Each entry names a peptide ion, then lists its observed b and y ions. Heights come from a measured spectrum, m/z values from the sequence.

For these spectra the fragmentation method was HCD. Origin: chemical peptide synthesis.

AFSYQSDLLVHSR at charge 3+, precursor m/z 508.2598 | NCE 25
MZ: 652.833, ab: 100, label: y11++
MZ: 609.317, ab: 21, label: y10++
MZ: 219.113, ab: 20, label: b2
MZ: 527.786, ab: 19, label: y9++
MZ: 399.210, ab: 17, label: y3
MZ: 926.505, ab: 13, label: y8
MZ: 463.756, ab: 12, label: y8++
MZ: 498.278, ab: 12, label: y4
MZ: 611.362, ab: 8, label: y5
MZ: 306.145, ab: 5, label: b3
MZ: 1054.564, ab: 5, label: y9
MZ: 262.151, ab: 4, label: y2
MZ: 724.446, ab: 4, label: y6
MZ: 726.367, ab: 4, label: y12++
MZ: 839.473, ab: 3, label: y7
MZ: 175.119, ab: 2, label: y1
MZ: 249.643, ab: 2, label: y4++
MZ: 362.727, ab: 2, label: y6++

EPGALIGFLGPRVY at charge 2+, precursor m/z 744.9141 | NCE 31
MZ: 908.499, ab: 100, label: y8
MZ: 591.325, ab: 53, label: y5
MZ: 1021.583, ab: 48, label: y9
MZ: 704.409, ab: 26, label: y6
MZ: 851.477, ab: 18, label: y7
MZ: 534.303, ab: 16, label: y4
MZ: 468.245, ab: 15, label: b5
MZ: 581.329, ab: 8, label: b6
MZ: 1134.667, ab: 8, label: y10
MZ: 355.161, ab: 5, label: b4
MZ: 182.081, ab: 3, label: y1
MZ: 638.351, ab: 2, label: b7
MZ: 680.393, ab: 2, label: y13++
MZ: 785.419, ab: 2, label: b8
MZ: 898.503, ab: 2, label: b9
MZ: 281.150, ab: 1, label: y2

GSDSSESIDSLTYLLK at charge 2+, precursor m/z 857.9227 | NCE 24
MZ: 952.535, ab: 100, label: y8
MZ: 1152.651, ab: 95, label: y10
MZ: 1065.619, ab: 45, label: y9
MZ: 1281.694, ab: 41, label: y11
MZ: 1368.726, ab: 33, label: y12
MZ: 837.508, ab: 25, label: y7
MZ: 637.392, ab: 22, label: y5
MZ: 347.120, ab: 18, label: b4
MZ: 260.197, ab: 17, label: y2
MZ: 373.281, ab: 16, label: y3
MZ: 536.344, ab: 16, label: y4
MZ: 563.194, ab: 14, label: b6
MZ: 147.113, ab: 12, label: y1
MZ: 434.152, ab: 11, label: b5
MZ: 650.226, ab: 11, label: b7
MZ: 763.310, ab: 10, label: b8
MZ: 750.476, ab: 9, label: y6
MZ: 1455.758, ab: 8, label: y13
MZ: 260.088, ab: 7, label: b3
MZ: 878.337, ab: 6, label: b9
MZ: 145.061, ab: 3, label: b2
MZ: 728.383, ab: 3, label: y13++
MZ: 785.896, ab: 3, label: y14++
MZ: 1078.453, ab: 3, label: b11
MZ: 1179.501, ab: 3, label: b12
MZ: 1342.564, ab: 3, label: b13
MZ: 1568.733, ab: 3, label: b15
MZ: 1570.785, ab: 3, label: y14
MZ: 829.412, ab: 2, label: y15++
MZ: 965.369, ab: 2, label: b10
MZ: 684.866, ab: 1, label: y12++

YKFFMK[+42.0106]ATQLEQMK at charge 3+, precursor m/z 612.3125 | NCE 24
MZ: 648.339, ab: 100, label: y5
MZ: 877.445, ab: 70, label: y7
MZ: 776.397, ab: 60, label: y6
MZ: 948.482, ab: 45, label: y8
MZ: 535.254, ab: 37, label: y4
MZ: 439.234, ab: 29, label: b3
MZ: 292.166, ab: 28, label: b2
MZ: 887.448, ab: 27, label: b6
MZ: 958.486, ab: 27, label: b7
MZ: 559.797, ab: 24, label: y9++
MZ: 444.228, ab: 21, label: b6++
MZ: 717.343, ab: 21, label: b5
MZ: 406.212, ab: 18, label: y3
MZ: 136.075, ab: 15, label: Y immonium
MZ: 147.113, ab: 15, label: y1
MZ: 479.746, ab: 15, label: b7++
MZ: 530.270, ab: 15, label: b8++
MZ: 278.153, ab: 14, label: y2
MZ: 625.318, ab: 14, label: y10++
MZ: 586.302, ab: 12, label: b4
MZ: 1059.533, ab: 12, label: b8
MZ: 772.386, ab: 6, label: y12++
MZ: 836.433, ab: 6, label: y13++
MZ: 388.702, ab: 5, label: y6++
MZ: 594.299, ab: 5, label: b9++
MZ: 324.673, ab: 4, label: y5++
MZ: 474.745, ab: 4, label: y8++
MZ: 650.842, ab: 4, label: b10++

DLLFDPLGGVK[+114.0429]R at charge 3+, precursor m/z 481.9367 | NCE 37
MZ: 630.368, ab: 100, label: y5
MZ: 840.505, ab: 38, label: y7
MZ: 743.452, ab: 28, label: y6
MZ: 229.118, ab: 27, label: b2
MZ: 420.756, ab: 20, label: y7++
MZ: 573.347, ab: 16, label: y4
MZ: 175.119, ab: 8, label: y1
MZ: 417.257, ab: 8, label: y2
MZ: 955.532, ab: 7, label: y8
MZ: 342.202, ab: 6, label: b3
MZ: 516.325, ab: 5, label: y3
MZ: 258.666, ab: 2, label: y3++
MZ: 287.177, ab: 2, label: y4++
MZ: 372.230, ab: 2, label: y6++
MZ: 315.688, ab: 1, label: y5++
MZ: 604.298, ab: 1, label: b5
MZ: 1102.600, ab: 1, label: y9